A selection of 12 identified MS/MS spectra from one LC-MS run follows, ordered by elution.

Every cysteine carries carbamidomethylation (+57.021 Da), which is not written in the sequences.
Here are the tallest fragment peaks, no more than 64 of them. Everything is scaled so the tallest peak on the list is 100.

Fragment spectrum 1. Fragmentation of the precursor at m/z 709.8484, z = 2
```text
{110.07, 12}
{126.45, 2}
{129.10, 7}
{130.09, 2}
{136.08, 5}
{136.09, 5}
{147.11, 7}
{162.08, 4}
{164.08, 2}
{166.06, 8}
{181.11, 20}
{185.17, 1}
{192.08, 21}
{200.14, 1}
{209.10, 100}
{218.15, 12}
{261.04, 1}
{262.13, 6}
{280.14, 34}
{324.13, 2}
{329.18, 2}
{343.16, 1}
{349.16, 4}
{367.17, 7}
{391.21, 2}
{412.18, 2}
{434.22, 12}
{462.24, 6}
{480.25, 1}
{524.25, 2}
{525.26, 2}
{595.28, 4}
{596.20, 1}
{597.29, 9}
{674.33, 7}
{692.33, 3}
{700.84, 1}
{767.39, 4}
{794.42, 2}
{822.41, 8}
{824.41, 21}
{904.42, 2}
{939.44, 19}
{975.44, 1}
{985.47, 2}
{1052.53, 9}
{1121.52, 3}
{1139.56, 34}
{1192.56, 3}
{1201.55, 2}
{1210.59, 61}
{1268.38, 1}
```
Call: AHASLDGGLYSEAK (0.99)
Source protein: Vacuolar protein sorting/targeting protein 10 (SMACR_04327, A0A8S9A505)
Protein's organism: Sordaria macrospora
Order not fixed by the main ion series: G8-L9, S11-E12
Interpreted peaks:
209.10,b2+
1210.59,y12+
1139.56,y11+
280.14,b3+
824.41,y8+
181.11,a2+
939.44,y9+
218.15,y2+
434.22,y4+
110.07,Imm-H
1052.53,y10+
597.29,y5+
822.41,b9+
367.17,b4+
147.11,y1+
129.10,y1-H2O+
674.33,y13++
262.13,b3-H2O+
462.24,b5-H2O+
136.08,Imm-Y
349.16,b4-H2O+
595.28,b6+
767.39,y7+
130.09,y1-NH3+
985.47,b10+
329.18,y3-H2O+
794.42,a9+
1201.55,b12+
480.25,b5+
343.16,internal LDGG
700.84,precursor-H2O++
200.14,y2-H2O+

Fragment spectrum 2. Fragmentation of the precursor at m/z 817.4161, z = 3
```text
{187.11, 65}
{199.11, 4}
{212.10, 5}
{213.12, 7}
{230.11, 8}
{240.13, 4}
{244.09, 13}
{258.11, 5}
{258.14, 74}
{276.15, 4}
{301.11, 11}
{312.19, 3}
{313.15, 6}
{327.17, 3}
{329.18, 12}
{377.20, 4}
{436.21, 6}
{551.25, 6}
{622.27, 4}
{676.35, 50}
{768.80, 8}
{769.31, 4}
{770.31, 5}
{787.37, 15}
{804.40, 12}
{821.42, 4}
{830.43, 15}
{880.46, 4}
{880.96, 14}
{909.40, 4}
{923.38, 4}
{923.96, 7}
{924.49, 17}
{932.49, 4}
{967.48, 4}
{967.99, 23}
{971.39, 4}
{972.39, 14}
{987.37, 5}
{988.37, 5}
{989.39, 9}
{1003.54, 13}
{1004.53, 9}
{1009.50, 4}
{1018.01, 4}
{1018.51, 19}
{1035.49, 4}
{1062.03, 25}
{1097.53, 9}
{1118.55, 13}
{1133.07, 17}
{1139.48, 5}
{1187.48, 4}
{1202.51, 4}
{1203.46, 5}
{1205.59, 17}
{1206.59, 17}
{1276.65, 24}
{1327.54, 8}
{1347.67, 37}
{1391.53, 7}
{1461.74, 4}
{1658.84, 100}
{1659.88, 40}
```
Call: SVAASTSSTPTLAASDAKQPTTTEK (0.99)
Source protein: SWR1-complex protein 3 domain-containing protein (SMACR_07455, A0A8S8ZGD9)
Protein's organism: Sordaria macrospora
Order not fixed by the main ion series: S1-V2, P10-L12, S15-D16, P20-T22, E24-K25
Interpreted peaks:
1658.84,y16+
258.14,b3+
187.11,b2+
676.35,y6+
1347.67,y13+
1276.65,y12+
1206.59,y11+ isotope
1205.59,y11+
787.37,y7-NH3+
1003.54,y9+
804.40,y7+
329.18,b4+
230.11,internal AAS
923.96,y18++
212.10,internal AAS-H2O
932.49,y8+
880.46,y17++
1009.50,y20-NH3++
240.13,b3-H2O+
967.48,y19++
1018.01,y20++
821.42,y16-NH3++
199.11,internal TP
276.15,y2+
377.20,y3+
312.19,internal PTL
327.17,internal QPT

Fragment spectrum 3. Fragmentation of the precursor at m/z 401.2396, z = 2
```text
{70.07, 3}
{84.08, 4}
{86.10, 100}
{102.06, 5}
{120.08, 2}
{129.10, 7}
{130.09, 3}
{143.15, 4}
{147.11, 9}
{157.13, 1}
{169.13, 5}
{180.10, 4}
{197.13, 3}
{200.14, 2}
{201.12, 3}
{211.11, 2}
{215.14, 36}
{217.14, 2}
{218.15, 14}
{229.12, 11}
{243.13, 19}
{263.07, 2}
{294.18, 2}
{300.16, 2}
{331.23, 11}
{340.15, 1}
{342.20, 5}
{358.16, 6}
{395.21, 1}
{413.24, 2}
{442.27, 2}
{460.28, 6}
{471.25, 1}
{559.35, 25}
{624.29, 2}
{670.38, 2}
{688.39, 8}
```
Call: LEVEIAK (0.99)
Order not fixed by the main ion series: none
Interpreted peaks:
86.10,Imm-L/I
215.14,a2+
559.35,y5+
243.13,b2+
218.15,y2+
331.23,y3+
229.12,internal EV
147.11,y1+
688.39,y6+
129.10,y1-H2O+
460.28,y4+
358.16,internal EVE
102.06,Imm-E
342.20,b3+
84.08,Imm-K-NH3
130.09,y1-NH3+
201.12,y2-NH3+
442.27,y4-H2O+
670.38,y6-H2O+
413.24,internal VEIA
211.11,internal EV-H2O
200.14,y2-H2O+
340.15,internal EVE-H2O
471.25,b4+

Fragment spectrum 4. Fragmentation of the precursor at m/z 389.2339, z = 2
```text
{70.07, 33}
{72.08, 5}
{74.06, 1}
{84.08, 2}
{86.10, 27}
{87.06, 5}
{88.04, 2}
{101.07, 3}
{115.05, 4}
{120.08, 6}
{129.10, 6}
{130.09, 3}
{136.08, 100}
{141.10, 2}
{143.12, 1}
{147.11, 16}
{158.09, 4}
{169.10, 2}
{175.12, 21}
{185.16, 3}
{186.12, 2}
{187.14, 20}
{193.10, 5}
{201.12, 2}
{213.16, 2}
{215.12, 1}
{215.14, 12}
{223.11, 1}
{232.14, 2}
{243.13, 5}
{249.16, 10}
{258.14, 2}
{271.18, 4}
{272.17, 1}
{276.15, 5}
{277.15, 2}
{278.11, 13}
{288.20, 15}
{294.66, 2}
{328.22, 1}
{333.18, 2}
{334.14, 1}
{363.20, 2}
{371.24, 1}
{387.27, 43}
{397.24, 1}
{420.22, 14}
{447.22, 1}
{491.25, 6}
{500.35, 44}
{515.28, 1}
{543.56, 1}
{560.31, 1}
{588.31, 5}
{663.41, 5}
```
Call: GGYLVLR (0.99)
Source protein: Ubiquitin thioesterase OTU (SMACR_03531, A0A8S9A5C9)
Protein's organism: Sordaria macrospora
Order not fixed by the main ion series: none
Interpreted peaks:
136.08,Imm-Y
500.35,y4+
387.27,y3+
86.10,Imm-L/I
175.12,y1+
288.20,y2+
278.11,b3+
249.16,internal YL-CO
72.08,Imm-V
87.06,a2+
663.41,y5+
115.05,b2+
271.18,y2-NH3+
158.09,y1-NH3+
185.16,internal LV-CO
277.15,internal YL
213.16,internal LV

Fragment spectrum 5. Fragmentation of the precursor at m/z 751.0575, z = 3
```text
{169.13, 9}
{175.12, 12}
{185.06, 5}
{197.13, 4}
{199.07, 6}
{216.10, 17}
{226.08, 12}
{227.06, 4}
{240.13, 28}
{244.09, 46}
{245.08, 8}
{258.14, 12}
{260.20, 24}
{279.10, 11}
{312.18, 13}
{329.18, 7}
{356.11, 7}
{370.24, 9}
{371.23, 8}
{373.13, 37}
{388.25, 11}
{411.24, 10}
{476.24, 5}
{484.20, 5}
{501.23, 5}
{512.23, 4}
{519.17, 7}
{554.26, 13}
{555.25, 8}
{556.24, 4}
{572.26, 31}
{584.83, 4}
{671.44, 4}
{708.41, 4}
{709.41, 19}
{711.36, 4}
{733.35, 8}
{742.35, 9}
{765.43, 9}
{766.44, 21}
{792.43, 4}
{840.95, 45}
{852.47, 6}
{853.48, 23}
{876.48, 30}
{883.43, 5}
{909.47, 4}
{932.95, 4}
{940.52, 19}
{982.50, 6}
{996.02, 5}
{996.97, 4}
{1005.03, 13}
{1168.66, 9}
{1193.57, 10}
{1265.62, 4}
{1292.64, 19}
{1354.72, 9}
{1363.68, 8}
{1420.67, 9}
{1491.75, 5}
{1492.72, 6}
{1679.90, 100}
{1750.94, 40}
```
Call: NEEKAPVEGEPERDLAVQLK (0.99)
Source protein: Folylpolyglutamate synthase (SMACR_01579, A0A8S8ZWX3)
Protein's organism: Sordaria macrospora
Order not fixed by the main ion series: N1-E2, P6-E8, G9-E10, P11-R13, L15-V17, L19-K20
Interpreted peaks:
1679.90,y15+
244.09,b2+
1750.94,y16+
373.13,b3+
572.26,b5+
240.13,internal EK-H2O
260.20,y2+
216.10,a2+
554.26,b5-H2O+
258.14,internal EK
226.08,b2-H2O+
388.25,y3+
370.24,y3-H2O+
1354.72,y12+
1168.66,y10+
169.13,internal PV-CO
371.23,y3-NH3+
733.35,b13++
356.11,b3-NH3+
329.18,internal EKA
484.20,b4-NH3+
996.02,y18-NH3++
501.23,b4+
671.44,y6+
512.23,internal PVEGE
584.83,y10++
197.13,internal PV
227.06,b2-NH3+

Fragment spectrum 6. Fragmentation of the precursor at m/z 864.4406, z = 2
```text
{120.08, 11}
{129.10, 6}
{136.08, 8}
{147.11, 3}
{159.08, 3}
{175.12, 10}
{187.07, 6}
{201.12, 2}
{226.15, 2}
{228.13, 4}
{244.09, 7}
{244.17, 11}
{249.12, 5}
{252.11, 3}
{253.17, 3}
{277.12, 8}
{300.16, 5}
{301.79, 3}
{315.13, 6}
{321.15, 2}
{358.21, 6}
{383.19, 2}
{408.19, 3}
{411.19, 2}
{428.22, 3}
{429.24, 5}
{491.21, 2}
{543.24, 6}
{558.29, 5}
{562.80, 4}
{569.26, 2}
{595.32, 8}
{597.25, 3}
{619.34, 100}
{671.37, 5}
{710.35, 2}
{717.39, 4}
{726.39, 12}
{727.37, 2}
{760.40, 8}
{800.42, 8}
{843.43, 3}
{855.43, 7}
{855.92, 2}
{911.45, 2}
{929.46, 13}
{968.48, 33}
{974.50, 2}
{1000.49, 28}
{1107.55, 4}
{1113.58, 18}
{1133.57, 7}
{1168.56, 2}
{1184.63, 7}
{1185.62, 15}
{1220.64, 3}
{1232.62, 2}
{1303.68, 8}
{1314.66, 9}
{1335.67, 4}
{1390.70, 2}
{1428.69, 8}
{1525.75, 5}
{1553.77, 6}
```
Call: FEVDLRPFEVASYR (0.99)
Source protein: Alpha-mannosidase (SMACR_00353, A0A8S8ZHH8)
Protein's organism: Sordaria macrospora
Order not fixed by the main ion series: F1-E2, V3-D4, P7-E9
Interpreted peaks:
619.34,y10++
968.48,y8+
726.39,y12++
175.12,y1+
277.12,b2+
760.40,b6+
1303.68,b11+
136.08,Imm-Y
595.32,y5+
1133.57,b9+
855.43,precursor-H2O++
1553.77,b13+
558.29,b9-H2O++
249.12,a2+
1107.55,y9-NH3+
562.80,y9++
717.39,y12-H2O++
1335.67,y11-NH3+
159.08,internal AS
1220.64,y10-NH3+
408.19,y3-NH3+
321.15,y2-NH3+
1390.70,b12+
1232.62,b10+
855.92,precursor-NH3++
491.21,b4+
Another precursor seems to contribute: DALNEALAEELEANPK (2+, m/z 863.93): y1+ 147.11, b2+ 187.07, y2+ 244.17, b3+ 300.16, y3+ 358.21, y4+ 429.24, b5+ 543.24, y6+ 671.37, y7+ 800.42, y8+ 929.46, y9+ 1000.49, y10+ 1113.58

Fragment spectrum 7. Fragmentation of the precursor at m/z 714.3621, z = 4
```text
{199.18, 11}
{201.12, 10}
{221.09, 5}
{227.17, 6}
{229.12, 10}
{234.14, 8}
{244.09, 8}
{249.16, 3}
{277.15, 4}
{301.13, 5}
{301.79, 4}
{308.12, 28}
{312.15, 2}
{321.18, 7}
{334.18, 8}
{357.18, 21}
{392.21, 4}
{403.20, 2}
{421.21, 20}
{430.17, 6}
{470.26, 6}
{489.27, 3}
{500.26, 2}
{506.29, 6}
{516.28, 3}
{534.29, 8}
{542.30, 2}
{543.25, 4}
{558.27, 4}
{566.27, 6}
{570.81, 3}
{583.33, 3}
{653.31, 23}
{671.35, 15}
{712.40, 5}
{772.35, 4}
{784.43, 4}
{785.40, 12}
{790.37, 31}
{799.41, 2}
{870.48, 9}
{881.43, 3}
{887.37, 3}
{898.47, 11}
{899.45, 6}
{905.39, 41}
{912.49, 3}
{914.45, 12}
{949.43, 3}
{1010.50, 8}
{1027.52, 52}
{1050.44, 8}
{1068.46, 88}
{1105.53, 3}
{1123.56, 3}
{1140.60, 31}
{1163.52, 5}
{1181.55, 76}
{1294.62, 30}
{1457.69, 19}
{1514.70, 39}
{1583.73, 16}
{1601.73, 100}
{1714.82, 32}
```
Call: IDQLKNWELLSGYLLYDHSSSASSK (0.99)
Source protein: SCD domain-containing protein (SMACR_03947, A0A8S8ZYE5)
Protein's organism: Sordaria macrospora
Order not fixed by the main ion series: I1-D2, K5-N6, S24-K25
Interpreted peaks:
1601.73,y15+
1068.46,y10+
1181.55,y11+
1027.52,b8+
905.39,y9+
1514.70,y14+
1714.82,y16+
790.37,y8+
1140.60,b9+
1294.62,y12+
308.12,internal SGY
653.31,y7+
357.18,b3+
421.21,internal LSGY
1457.69,y13+
1583.73,y15-H2O+
914.45,y17++
898.47,b7+
199.18,internal LL-CO
201.12,a2+
229.12,b2+
870.48,a7+
334.18,internal GYL
244.09,internal DQ
1050.44,y10-H2O+
234.14,y2+
1010.50,b8-NH3+
321.18,y3+
566.27,y6+
227.17,internal LL
430.17,internal NWE
470.26,b4+
221.09,internal GY
301.13,internal NW
1163.52,y11-H2O+
712.40,b6+
392.21,y4+
543.25,internal NWEL
558.27,internal KNWE
772.35,y8-H2O+
277.15,internal YL
249.16,internal YL-CO
570.81,b9++
1123.56,b9-NH3+
881.43,b7-NH3+
887.37,y9-H2O+
542.30,internal WELL

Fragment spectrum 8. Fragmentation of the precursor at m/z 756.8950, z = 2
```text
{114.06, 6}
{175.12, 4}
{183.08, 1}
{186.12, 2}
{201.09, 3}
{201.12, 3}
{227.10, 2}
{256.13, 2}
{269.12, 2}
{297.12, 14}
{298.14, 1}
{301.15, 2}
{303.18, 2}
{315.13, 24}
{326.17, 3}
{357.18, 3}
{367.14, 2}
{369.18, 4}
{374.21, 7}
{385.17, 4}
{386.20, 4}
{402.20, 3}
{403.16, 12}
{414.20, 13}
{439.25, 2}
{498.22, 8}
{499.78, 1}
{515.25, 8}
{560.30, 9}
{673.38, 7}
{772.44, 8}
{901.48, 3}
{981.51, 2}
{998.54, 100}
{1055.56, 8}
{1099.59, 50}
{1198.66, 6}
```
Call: [+42.0106]-ASNVTPEVLWAQR (0.99)
Source protein: CS domain-containing protein (SMACR_02474, A0A8S8ZKS4)
Protein's organism: Sordaria macrospora
Order not fixed by the main ion series: P6-E7
Interpreted peaks:
998.54,y8+
1099.59,y9+
315.13,b3+
297.12,b3-H2O+
414.20,b4+
560.30,y4+
515.25,b5+
772.44,y6+
498.22,b5-NH3+
673.38,y5+
374.21,y3+
1198.66,y10+
114.06,b1+
386.20,a4+
175.12,y1+
402.20,internal SNVT
326.17,internal PEV
201.12,internal VT
201.09,b2+
439.25,internal PEVL
981.51,y8-NH3+
227.10,internal PE
303.18,y2+
301.15,internal SNV
183.08,b2-H2O+
499.78,y8++

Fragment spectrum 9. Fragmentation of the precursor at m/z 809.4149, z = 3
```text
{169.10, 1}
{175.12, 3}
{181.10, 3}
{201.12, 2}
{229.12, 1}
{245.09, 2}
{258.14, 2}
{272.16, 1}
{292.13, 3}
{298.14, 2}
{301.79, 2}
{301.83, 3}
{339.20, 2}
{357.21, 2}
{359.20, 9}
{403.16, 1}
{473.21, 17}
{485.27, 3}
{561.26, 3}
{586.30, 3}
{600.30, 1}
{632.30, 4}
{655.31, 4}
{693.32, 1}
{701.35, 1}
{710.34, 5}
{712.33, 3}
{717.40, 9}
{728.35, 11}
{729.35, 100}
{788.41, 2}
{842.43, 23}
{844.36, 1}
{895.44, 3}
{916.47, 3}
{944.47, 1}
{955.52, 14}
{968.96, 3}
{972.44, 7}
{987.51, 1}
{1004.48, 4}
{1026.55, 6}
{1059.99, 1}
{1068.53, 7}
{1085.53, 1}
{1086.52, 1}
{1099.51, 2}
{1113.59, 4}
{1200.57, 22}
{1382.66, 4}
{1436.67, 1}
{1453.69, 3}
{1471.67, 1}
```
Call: VGTVQDQPM[+15.9949]LDLSAILPASDSPR (0.99)
Source protein: DEAD/DEAH box helicase (SMACR_01134, A0A8S8ZM46)
Protein's organism: Sordaria macrospora
Order not fixed by the main ion series: V1-T3, P8-M9, S19-D20, S21-P22
Interpreted peaks:
729.35,y7+
842.43,y8+
1200.57,b11+
473.21,internal PM[+15.9949]LD
955.52,y9+
728.35,b7+
359.20,y3+
972.44,b9+
1026.55,y10+
710.34,b7-H2O+
1113.59,y11+
632.30,y6+
1382.66,b13-H2O+
561.26,y5+
712.33,y7-NH3+
1453.69,b14-H2O+
485.27,b5+
175.12,y1+
357.21,b4+
339.20,b4-H2O+
258.14,b3+
201.12,internal TV
245.09,internal PM[+15.9949]
600.30,b6+
1085.53,b10+
229.12,internal LD
169.10,internal PA

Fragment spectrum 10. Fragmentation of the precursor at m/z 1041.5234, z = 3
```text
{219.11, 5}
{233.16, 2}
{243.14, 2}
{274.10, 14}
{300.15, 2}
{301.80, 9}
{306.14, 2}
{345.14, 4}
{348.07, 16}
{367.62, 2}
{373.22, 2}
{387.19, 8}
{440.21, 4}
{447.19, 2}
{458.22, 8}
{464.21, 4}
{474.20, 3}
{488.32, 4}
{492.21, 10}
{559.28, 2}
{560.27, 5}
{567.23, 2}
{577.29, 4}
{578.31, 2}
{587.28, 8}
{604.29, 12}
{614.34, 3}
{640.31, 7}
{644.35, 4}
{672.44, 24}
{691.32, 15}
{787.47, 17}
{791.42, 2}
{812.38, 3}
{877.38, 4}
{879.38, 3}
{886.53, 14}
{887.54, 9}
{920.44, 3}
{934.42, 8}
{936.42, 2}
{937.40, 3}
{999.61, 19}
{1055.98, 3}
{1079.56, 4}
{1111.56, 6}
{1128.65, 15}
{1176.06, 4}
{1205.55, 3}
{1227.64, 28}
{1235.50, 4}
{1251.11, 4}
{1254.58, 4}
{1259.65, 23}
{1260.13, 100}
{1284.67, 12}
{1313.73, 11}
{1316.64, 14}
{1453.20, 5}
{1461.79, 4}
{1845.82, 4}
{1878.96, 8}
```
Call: AFSGELPAEARDPSSM[+15.9949]FGQEIVDALSIIR (0.90)
Source protein: TATA-binding protein-associated factor mot1 (SMACR_02000, A0A8S8ZLZ6)
Protein's organism: Sordaria macrospora
Order not fixed by the main ion series: A1-S3, G4-E5, P7-D12, P13-F17, G18-Q19, A24-L25, S26-R29
Interpreted peaks:
672.44,y6+
1259.65,y23++
999.61,y9+
787.47,y7+
1128.65,y10+
886.53,y8+
274.10,internal SGE
1313.73,y12+
492.21,b5+
387.19,internal SGEL
587.28,b6-H2O+
1878.96,y17+
1111.56,b11-H2O+
1251.11,y23-NH3++
464.21,a5+
488.32,y4+
474.20,b5-H2O+
306.14,b3+
300.15,internal GEL

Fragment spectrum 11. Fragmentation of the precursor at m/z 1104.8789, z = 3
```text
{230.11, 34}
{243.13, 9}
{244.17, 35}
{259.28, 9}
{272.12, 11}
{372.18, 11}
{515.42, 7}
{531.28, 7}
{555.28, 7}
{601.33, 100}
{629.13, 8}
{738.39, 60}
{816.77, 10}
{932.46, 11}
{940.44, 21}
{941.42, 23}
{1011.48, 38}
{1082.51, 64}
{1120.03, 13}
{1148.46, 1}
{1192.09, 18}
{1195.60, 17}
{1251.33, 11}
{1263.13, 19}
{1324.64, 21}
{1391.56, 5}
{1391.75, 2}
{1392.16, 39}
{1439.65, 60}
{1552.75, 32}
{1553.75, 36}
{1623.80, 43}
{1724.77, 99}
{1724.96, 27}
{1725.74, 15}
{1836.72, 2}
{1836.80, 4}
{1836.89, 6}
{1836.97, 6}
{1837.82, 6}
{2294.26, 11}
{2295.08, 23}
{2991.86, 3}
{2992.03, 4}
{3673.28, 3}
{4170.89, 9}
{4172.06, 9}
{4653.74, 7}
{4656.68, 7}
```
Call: TSTQLEEAASGLESAITALDEIAASDHPPYPK (0.90)
Source protein: Tetratricopeptide repeat protein 1 (SMACR_08103, A0A8S8ZQF8)
Protein's organism: Sordaria macrospora
Order not fixed by the main ion series: T1-L5, E6-T17, S25-D26, P28-Y30, P31-K32
Interpreted peaks:
601.33,y5+
1082.51,y10+
738.39,y6+
1439.65,y13+
1623.80,y15+
1011.48,y9+
1553.75,y30-H2O++
244.17,y2+
230.11,internal TQ
1552.75,y14+
940.44,y8+
1324.64,y12+
1195.60,y11+
272.12,b3-H2O+
243.13,internal LE
531.28,b5+

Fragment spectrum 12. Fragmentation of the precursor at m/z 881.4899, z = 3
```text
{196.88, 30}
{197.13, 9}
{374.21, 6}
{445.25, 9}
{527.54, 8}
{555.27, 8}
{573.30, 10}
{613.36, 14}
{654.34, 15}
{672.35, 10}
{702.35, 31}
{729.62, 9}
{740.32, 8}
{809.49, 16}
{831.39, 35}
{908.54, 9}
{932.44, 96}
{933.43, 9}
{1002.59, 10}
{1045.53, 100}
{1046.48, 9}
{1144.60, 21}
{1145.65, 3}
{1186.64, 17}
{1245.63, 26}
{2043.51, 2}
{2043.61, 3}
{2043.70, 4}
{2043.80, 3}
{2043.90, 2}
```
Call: VSLDTGVPVIFGVLTVLTEEQAQAR (0.90)
Source protein: 6,7-dimethyl-8-ribityllumazine synthase (SMACR_04237, A0A8S8ZM58)
Protein's organism: Sordaria macrospora
Order not fixed by the main ion series: V1-V7, P8-L14, Q23-R25
Interpreted peaks:
1045.53,y9+
932.44,y8+
831.39,y7+
702.35,y6+
1245.63,y11+
1144.60,y10+
654.34,b7-H2O+
613.36,internal PVIFGV
672.35,b7+
573.30,y5+
197.13,internal VP
445.25,y4+
555.27,b6-H2O+
374.21,y3+

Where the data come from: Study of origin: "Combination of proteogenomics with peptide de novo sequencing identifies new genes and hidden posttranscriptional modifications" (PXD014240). The sample originates from Sordaria macrospora. Mycelium ground in liquid nitrogen, buffer extraction, ethanol precipitation, trypsin or GluC digestion; fractionated peptides on Ultimate 3000 nanoLC with Q Exactive HF, or unfractionated on Orbitrap Fusion Lumos for label-free quantification and PRM; PEAKS searches. Sample details: strain: R19027 (wild type); genotype: wild type; genome: PRJNA391581; material: mycelium; time: 7 days; medium: BMM liquid medium; method: trypsin digestion, pH 8. Enzyme: trypsin.